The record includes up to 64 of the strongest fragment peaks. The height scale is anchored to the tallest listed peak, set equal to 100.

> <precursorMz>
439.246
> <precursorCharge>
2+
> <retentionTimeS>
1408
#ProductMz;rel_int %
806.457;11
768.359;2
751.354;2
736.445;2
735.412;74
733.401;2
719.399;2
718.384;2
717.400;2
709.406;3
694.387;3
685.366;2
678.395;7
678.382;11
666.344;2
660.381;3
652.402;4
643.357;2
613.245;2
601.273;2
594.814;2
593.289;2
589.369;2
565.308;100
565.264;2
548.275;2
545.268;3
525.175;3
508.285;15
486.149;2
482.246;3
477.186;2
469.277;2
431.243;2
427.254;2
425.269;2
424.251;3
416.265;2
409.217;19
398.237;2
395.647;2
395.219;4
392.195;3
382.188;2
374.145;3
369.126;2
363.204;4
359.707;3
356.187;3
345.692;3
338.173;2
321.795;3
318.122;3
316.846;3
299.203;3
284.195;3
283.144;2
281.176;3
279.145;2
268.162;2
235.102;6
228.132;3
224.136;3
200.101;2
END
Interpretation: AAGLGVAYR
Confidence: 99%
Lower-ranked matches: n/a
Theoretical neutral mass: 876.4818 Da | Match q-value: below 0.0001 | Protein match: Phosphoserine phosphatase (CCNA_02182, A0A0H3C974) | Specificity: one end was not made by the enzyme
Marked peaks:
200.101  b3
228.132  int(GLG)
392.195  y3-NH3
395.219  y8-NH3++
409.217  y3
469.277  b6
508.285  y4
548.275  y5-NH3
565.308  y5
678.395  y6
685.366  b8-H2O
718.384  y7-NH3
735.412  y7
806.457  y8

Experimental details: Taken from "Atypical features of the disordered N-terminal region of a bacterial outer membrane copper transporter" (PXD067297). Organism: Caulobacter vibrioides NA1000. Sample details: strain: NA1000; medium: PYE. The enzyme used for digestion was trypsin. Data acquired on timsTOF Pro.